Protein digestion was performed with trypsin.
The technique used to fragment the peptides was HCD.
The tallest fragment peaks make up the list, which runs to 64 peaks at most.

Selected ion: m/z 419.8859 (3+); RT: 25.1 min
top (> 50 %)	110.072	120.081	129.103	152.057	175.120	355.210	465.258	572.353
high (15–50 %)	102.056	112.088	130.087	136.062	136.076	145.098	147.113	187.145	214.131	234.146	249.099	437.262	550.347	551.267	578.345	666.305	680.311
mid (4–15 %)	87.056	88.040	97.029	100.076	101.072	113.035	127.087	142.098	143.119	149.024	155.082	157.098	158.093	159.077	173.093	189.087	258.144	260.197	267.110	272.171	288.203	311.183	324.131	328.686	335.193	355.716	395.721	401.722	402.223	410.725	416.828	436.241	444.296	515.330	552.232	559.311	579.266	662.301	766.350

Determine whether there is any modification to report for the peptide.
Negative.

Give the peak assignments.
y1 +K (147.113); y2 +S (234.146); y3 +T (335.193); y4 +T (436.241); y5 +D (551.267); y6 +E (680.311); b2 +RG (214.131); b3 +P (311.183); b5 +PG (465.258); b6 +L (578.345); y1-H2O (129.103); y1-NH3 (130.087); y6-H2O (662.301); a5 (437.262); a6 (550.347); imm(D) (88.040); imm(E) (102.056); imm(R-NH3) (112.088)

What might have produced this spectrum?
1) RGPPGLEDTTSK, 0.99

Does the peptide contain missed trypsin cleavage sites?
1, C-terminal to R1.